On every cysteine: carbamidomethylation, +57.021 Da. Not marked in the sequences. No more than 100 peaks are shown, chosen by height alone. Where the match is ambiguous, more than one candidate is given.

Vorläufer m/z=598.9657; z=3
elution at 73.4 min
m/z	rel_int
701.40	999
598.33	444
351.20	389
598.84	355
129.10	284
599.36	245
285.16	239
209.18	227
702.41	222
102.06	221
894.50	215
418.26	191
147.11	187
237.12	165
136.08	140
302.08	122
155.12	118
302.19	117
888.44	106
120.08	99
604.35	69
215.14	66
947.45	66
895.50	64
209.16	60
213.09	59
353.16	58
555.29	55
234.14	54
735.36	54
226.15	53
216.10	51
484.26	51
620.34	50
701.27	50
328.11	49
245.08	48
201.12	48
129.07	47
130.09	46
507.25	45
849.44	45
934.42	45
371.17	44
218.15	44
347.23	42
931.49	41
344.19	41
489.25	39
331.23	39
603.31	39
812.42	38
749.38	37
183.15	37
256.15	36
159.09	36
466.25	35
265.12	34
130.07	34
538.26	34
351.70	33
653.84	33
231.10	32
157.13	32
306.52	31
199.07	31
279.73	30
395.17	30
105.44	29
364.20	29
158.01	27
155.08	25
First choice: TNKYIDETEPWSLAK
Estimated probability: 99%
Alternative assignments: nothing close
Modifications: none
Molecular formula: C81H123N19O27
Matched intensity: 52%
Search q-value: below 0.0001
Neutral mass: 1793.875 Da
Annotated peaks: [(147.11, "y1"), (218.15, "y2"), (331.23, "y3"), (418.26, "y4"), (604.35, "y5"), (701.40, "y6"), (351.20, "y6²⁺"), (931.49, "y8"), (466.25, "y8²⁺"), (216.10, "b2"), (344.19, "b3"), (507.25, "b4"), (620.34, "b5"), (735.36, "b6"), (129.10, "y1-H2O"), (130.09, "y1-NH3"), (201.12, "y2-NH3"), (812.42, "y7-H2O"), (199.07, "b2-NH3"), (489.25, "b4-H2O"), (603.31, "b5-NH3"), (947.45, "b8-H2O"), (213.09, "int. ET-H2O"), (231.10, "int. ET"), (245.08, "int. DE"), (353.16, "int. PWS-H2O"), (371.17, "int. PWS"), (484.26, "int. PWSL"), (555.29, "int. PWSLA"), (102.06, "Imm-E"), (136.08, "Imm-Y"), (159.09, "Imm-W"), (351.70, "y6²⁺+i"), (702.41, "y6+i")]

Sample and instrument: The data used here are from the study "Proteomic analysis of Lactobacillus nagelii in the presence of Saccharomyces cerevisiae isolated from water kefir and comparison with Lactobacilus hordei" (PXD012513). Experimental condition: organism: Liquorilactobacillus hordei; strain: TMW 1.1822; material: whole culture cells; treatment: none (single culture); time: 10 hour; medium: water kefir medium. The proteins had been digested by trypsin. The fragmentation method was HCD, and the measurements were made on Q Exactive HF.